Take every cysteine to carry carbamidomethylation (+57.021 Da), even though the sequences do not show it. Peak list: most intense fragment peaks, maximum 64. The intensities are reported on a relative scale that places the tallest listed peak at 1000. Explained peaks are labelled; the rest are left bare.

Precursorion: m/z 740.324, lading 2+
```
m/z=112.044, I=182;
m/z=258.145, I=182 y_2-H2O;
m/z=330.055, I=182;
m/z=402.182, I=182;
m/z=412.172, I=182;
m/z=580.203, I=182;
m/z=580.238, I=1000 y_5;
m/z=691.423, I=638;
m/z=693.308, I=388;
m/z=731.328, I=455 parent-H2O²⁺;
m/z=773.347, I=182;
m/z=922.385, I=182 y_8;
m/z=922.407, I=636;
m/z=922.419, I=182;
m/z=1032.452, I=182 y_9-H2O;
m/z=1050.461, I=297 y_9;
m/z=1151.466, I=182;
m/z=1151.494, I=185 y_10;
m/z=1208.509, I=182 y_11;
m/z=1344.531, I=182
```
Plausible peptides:
  VGDGTQDNLSGCEK, probability 90%
Elemental formula: C57H94N18O26S; Theoretical neutral mass: 1478.6307 Da; Matched intensity: 45%; Bond coverage: 5 of 13; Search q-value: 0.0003; Protein match: Aspartate--ammonia ligase (asnA, P63624); Organism: Escherichia coli; Order taken from the database: V1-D3, D7-L9, S10-K14

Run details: This sample is of Escherichia coli origin. Conditions of this sample: extract: phosphopeptide enrichment. Proteolysis: trypsin. Instrument used: TripleTOF 5600.